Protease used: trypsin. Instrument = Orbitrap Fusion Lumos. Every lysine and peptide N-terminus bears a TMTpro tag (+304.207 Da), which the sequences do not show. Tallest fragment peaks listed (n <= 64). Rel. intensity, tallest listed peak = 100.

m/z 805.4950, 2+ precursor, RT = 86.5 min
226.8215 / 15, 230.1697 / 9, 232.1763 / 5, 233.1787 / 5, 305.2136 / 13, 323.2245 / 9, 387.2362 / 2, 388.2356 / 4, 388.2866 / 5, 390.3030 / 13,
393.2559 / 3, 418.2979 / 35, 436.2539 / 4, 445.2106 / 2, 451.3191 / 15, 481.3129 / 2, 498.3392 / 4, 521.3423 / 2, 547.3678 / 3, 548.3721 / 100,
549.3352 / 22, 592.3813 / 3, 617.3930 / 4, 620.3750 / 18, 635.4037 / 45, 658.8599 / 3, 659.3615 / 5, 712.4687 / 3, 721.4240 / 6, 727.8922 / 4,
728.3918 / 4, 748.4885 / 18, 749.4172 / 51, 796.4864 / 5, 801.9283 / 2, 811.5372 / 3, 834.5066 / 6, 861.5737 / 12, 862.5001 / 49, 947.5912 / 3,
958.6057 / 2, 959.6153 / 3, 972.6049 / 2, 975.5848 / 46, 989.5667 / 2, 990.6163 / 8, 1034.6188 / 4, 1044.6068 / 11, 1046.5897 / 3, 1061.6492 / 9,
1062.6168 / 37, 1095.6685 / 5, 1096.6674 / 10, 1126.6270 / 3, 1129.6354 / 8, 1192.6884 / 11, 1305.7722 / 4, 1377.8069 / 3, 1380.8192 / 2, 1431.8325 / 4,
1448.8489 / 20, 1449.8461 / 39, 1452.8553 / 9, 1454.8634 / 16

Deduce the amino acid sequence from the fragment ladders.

A precursor at m/z 805.4950 with charge 2+ means a neutral mass of 1608.975 Da.

y series, C-terminal residue first, counted from water plus a proton (19.018):
y1 451.3191: +432.3013 = K(+304.21)
y2 548.3721: +97.0530 = P
y3 635.4037: +87.0316 = S
y4 748.4885: +113.0848 = L/I
y5 861.5737: +113.0852 = L/I
y6 990.6163: +129.0426 = E
y7 1061.6492: +71.0329 = A
y8 1192.6884: +131.0392 = M
Intact peptide (MH+) less the final y ion: 417.29 = L/I with the terminal +304.21

b ladder (N-terminus first), start = proton (1.007):
b1 418.2979: +417.2906 = L/I with the terminal +304.21
b2 549.3352: +131.0373 = M
b3 620.3750: +71.0398 = A
b4 749.4172: +129.0422 = E
b5 862.5001: +113.0829 = L/I
b6 975.5848: +113.0847 = L/I
b7 1062.6168: +87.0320 = S
The whole peptide (MH+ - H2O) lies 529.36 above the last b ion, matching a gap that fits K(+304.21) + P (order open)

The match is LMAELLSPK (calculated mass 1608.977 Da). Note that the steps do not separate L from I.

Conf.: 99%
Fragment annotation:
* 451.3191 = y1
* 548.3721 = y2
* 635.4037 = y3
* 748.4885 = y4
* 861.5737 = y5
* 990.6163 = y6
* 1061.6492 = y7
* 1192.6884 = y8
* 418.2979 = b1
* 549.3352 = b2
* 620.3750 = b3
* 749.4172 = b4
* 862.5001 = b5
* 975.5848 = b6
* 1062.6168 = b7
* 617.3930 = y3-18
* 972.6049 = y6-18
* 1044.6068 = b7-18
* 390.3030 = a1
* 521.3423 = a2
* 592.3813 = a3
* 721.4240 = a4
* 834.5066 = a5
* 947.5912 = a6
* 1034.6188 = a7
* 796.4864 = precursor-18^2
* 445.2106 = MAEL internal
* 305.2136 = tag ion